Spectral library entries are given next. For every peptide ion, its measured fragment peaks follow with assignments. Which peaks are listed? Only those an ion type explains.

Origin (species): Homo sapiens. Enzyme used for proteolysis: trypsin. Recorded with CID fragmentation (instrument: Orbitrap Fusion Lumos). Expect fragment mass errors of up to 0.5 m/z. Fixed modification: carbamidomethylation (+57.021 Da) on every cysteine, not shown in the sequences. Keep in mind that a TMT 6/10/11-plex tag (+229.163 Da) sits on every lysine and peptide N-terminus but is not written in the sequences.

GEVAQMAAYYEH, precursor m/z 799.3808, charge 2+
448.17 / 16% <y3>
611.22 / 23% <y4>
682.27 / 18% <y5>
714.34 / 26% <b5>
735.41 / 100% <y6-H2O>
790.49 / 38% <p-H2O^2+>
845.43 / 17% <b6>
846.44 / 7% <b6 iso1>
916.46 / 28% <b7>
987.46 / 66% <b8>
1150.64 / 64% <b9>
1313.59 / 39% <b10>
1442.61 / 96% <b11>
1443.63 / 10% <b11 iso1>
How sure: 99%